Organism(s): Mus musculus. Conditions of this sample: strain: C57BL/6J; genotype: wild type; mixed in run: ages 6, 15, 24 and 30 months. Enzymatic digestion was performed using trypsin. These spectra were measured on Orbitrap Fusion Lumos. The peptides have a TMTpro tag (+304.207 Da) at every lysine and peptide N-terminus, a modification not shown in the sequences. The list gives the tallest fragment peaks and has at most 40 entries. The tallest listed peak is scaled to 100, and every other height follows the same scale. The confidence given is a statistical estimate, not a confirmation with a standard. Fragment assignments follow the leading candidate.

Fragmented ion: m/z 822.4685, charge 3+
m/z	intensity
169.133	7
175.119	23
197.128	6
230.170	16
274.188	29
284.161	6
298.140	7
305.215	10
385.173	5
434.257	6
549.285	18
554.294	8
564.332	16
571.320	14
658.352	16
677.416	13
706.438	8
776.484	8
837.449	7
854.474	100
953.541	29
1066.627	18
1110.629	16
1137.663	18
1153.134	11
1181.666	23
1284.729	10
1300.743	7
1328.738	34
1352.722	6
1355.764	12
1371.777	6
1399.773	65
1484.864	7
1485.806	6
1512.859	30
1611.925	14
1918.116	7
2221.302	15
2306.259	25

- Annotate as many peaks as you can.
  int. VP-CO at 169.133 | y1+ at 175.119 | int. VP at 197.128 | y2+ at 274.188 | int. PVS at 284.161 | int. PAE at 298.140 | whole tag at 305.215 | int. SPAE at 385.173 | b1+ at 434.257 | b2+ at 549.285 | y5-NH3+ at 554.294 | y5+ at 571.320 | y6+ at 658.352 | y8-NH3+ at 837.449 | y8+ at 854.474 | y9+ at 953.541 | y10+ at 1066.627 | b4+ at 1110.629 | y11+ at 1137.663 | b5+ at 1181.666 | y12+ at 1284.729 | a6+ at 1300.743 | b6+ at 1328.738 | y13+ at 1355.764 | a7+ at 1371.777 | b7+ at 1399.773 | a8+ at 1484.864 | b8+ at 1512.859 | b9+ at 1611.925

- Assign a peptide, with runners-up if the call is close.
  EDKEAFAIVPVSPAEVR [very strong]

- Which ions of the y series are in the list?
  y1, y2, y5, y6, y8, y9, y10, y11, y12 and y13.

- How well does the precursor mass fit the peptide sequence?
  Compared with the calculated m/z (822.4680), the error amounts to +0.6 ppm.

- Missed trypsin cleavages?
  1, on the C-terminal side of K3.

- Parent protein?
  Inositol 1,4,5-trisphosphate-gated calcium channel ITPR1 (Itpr1, P11881), residues 425 to 441.